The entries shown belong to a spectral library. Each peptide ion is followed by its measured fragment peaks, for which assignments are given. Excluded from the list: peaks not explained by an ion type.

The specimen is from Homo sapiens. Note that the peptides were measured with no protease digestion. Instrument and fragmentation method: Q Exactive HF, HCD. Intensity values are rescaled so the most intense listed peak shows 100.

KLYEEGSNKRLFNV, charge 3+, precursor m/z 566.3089
118.087 26 y1
120.081 45 Imm-F
136.076 59 Imm-Y
215.103 20 y2-NH3
224.176 17 b2-H2O
225.160 18 b2-NH3
232.130 26 y2
242.187 18 b2
406.199 10 int. LYE
422.157 9 int. YEE
517.791 18 y9 2+
534.293 12 b4
560.632 23 prec-NH3 3+
560.966 28 prec-NH3 3+ iso1
573.307 9 y10-H2O 2+
582.312 28 y10 2+
646.832 23 y11 2+
648.385 15 y5
720.353 11 b6
728.366 100 y12 2+
733.398 8 b12 2+
776.480 12 y6
784.908 49 y13 2+
785.410 65 y13 2+ iso1
890.522 10 y7
1034.576 19 y9
1163.619 15 y10
1292.662 11 y11
How sure: very high, 99%

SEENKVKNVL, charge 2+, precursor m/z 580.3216
84.045 11 Imm-E-H2O
84.081 81 Imm-K-NH3
86.097 33 Imm-L/I
87.056 17 Imm-N
102.056 13 Imm-E
132.102 14 y1
186.124 30 int. NV-CO
189.087 100 a2
214.119 16 int. NV
217.082 91 b2
226.082 5 int. EN-H2O
231.171 18 y2
243.146 7 int. NK
244.093 6 int. EN
342.214 12 int. NKV
346.125 13 b3
408.218 6 b7 2+
456.233 9 b8-H2O 2+
456.727 7 b8-NH3 2+
460.167 7 b4
463.278 10 y8-H2O 2+
465.239 25 b8 2+
473.309 12 y4
514.773 14 b9 2+
572.376 6 y5
588.265 9 b5
687.333 19 b6
814.513 8 y7
815.425 6 b7
929.471 7 b8
943.559 6 y8
How sure: very high, 99%

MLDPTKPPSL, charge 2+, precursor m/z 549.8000
84.081 38 Imm-K-NH3
86.097 95 Imm-L/I
104.053 45 Imm-M
132.102 27 y1
185.092 6 int. PS
201.123 7 y2-H2O
213.087 6 int. DP
217.137 100 a2
219.134 5 y2
226.155 5 int. KP
229.119 14 int. LD
230.150 6 int. TK
245.132 27 b2
314.135 5 int. DPT
327.202 7 int. PTK
360.159 13 b3
370.221 22 y7 2+
413.240 96 y4
442.230 9 int. DPTK
541.335 7 y5
642.382 6 y6
739.437 21 y7
854.460 6 y8
How sure: very high, 99%

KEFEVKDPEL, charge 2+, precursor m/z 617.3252
86.097 79 Imm-L/I
101.108 26 a1
102.056 27 Imm-E
120.081 22 Imm-F
132.102 31 y1
240.135 79 b2-H2O
241.119 22 b2-NH3
243.134 28 y2-H2O
258.145 29 b2
340.187 13 y3-H2O
342.130 24 int. DPE
343.197 12 int. VKD
358.198 100 y3
376.186 16 int. FEV
405.212 12 b3
406.162 17 int. EFE
470.225 14 int. KDPE
472.241 18 int. EVKD
473.225 23 y4
487.255 15 b8 2+
534.256 12 b4
551.775 36 b9 2+
601.322 28 y5
608.813 17 prec-NH3 2+
633.325 23 b5
700.388 23 y6
761.420 12 b6
858.438 25 b7-H2O
876.447 35 b7
976.501 30 y8
1105.545 12 y9
How sure: very high, 99%